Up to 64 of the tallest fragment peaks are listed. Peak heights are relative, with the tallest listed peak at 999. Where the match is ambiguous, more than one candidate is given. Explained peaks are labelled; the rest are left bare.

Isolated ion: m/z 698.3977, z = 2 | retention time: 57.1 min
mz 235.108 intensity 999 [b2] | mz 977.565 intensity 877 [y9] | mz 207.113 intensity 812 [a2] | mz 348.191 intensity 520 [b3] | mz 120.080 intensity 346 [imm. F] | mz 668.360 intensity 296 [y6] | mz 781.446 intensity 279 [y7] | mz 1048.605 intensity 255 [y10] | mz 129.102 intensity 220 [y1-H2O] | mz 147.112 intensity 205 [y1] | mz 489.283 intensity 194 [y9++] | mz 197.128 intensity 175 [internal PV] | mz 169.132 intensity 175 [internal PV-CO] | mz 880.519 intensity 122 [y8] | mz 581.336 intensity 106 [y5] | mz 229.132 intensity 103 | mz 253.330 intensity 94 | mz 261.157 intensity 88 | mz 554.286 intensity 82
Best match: SFIAPVISFLSSK (99%)
Modifications: none | Elemental formula: C67H106N14O18 | Monoisotopic mass: 1394.7810 Da | Observed mass: 1394.781 Da

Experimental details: The sample material stems from Arabidopsis thaliana. Protease used: trypsin. The instrument in this experiment was Orbitrap Exploris 480; ions were fragmented by HCD.